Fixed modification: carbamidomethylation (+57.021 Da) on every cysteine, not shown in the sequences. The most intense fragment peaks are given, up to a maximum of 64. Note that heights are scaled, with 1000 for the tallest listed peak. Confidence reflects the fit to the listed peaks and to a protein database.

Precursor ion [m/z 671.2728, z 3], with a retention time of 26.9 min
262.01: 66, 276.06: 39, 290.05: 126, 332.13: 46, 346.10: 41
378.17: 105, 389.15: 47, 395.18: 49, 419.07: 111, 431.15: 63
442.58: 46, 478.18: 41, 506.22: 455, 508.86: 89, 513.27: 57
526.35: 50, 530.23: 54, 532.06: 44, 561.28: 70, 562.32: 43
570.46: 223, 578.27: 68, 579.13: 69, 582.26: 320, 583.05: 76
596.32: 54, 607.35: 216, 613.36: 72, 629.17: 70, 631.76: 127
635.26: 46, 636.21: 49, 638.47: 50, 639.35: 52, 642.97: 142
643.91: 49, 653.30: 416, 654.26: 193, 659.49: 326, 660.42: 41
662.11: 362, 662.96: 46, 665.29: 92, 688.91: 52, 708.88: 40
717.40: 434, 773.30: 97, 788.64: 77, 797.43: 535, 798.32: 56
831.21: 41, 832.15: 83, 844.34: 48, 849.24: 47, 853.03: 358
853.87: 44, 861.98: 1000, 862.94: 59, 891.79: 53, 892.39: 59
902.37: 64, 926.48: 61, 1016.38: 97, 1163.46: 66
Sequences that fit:
1. CEECGNVFNECSHLTR: 99%
Modified residues: only the fixed ones
Formula: C79H122N26O30S3
Calculated mass: 2010.7982 Da
Mass error: -0.8 ppm
Intensity explained: 52%
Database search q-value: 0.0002
Order not shown by the fragments: T15-R16
Ions assigned:
y2+ 276.06
y3+ 389.15
y4+ 526.35
y5+ 613.36
y6+ 773.30
y7+ 902.37
y8+ 1016.38
y8++ 508.86
y9+ 1163.46
y9++ 582.26
y10++ 631.76
y11++ 688.91
y12++ 717.40
y13++ 797.43
y14++ 861.98
y15++ 926.48
b2+ 290.05
b3+ 419.07
b4+ 579.13
b5+ 636.21
b7+ 849.24
y5-NH3+ 596.32
y14-H2O++ 853.03
b7-H2O+ 831.21
b7-NH3+ 832.15
a2+ 262.01
precursor-H2O+++ 665.29

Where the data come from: Experimental condition: run type: standard; material: synthetic tryptic peptide pool. Fragmentation was carried out by CID, with Orbitrap Fusion ETD as the instrument. Fragment masses are of low resolution, good to about 0.5 m/z. Material: synthetic peptides.